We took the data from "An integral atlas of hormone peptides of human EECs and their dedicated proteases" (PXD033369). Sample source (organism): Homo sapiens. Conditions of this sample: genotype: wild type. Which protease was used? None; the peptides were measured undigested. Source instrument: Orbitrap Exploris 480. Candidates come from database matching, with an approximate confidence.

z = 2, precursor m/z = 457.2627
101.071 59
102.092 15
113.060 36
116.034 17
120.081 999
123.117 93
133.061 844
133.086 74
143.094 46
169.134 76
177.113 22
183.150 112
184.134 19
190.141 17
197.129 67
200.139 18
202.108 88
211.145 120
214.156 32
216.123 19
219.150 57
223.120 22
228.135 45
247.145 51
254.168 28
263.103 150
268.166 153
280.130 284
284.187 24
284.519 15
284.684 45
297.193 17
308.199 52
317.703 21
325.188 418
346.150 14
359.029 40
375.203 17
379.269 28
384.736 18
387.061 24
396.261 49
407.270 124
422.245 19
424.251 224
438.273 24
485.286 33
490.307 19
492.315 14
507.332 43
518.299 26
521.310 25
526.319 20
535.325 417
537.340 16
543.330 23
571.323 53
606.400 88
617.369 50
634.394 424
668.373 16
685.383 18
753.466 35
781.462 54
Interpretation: PLPVQVFN
Match probability: 99%
Not ruled out: n/a
PTMs: none; Chemical formula: C44H68N10O11; Intensity explained: 78%; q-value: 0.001; Source protein: COP9 signalosome complex subunit 1 (GPS1, Q13098); Residues the ladder does not order: P1-L2
Marked peaks: 120.08: imm F, 133.06: y1, 634.39: b6, 325.19: internal PVQ, 535.33: b5, 280.13: y2, 263.10: y2-NH3, 407.27: b4, 211.15: b2, 183.15: a2, 606.40: a6, 169.13: internal PV-CO, 197.13: internal PV, 101.07: imm Q, 219.15: internal VF-CO, 781.46: b7, 571.32: internal PVQVF, 308.20: b3, 247.15: internal VF, 617.37: b6-NH3, 228.14: internal VQ, 507.33: a5, 753.47: a7, 379.27: a4, 518.30: b5-NH3, 438.27: internal LPVQ, 200.14: internal VQ-CO, 375.20: internal QVF, 116.03: y1-NH3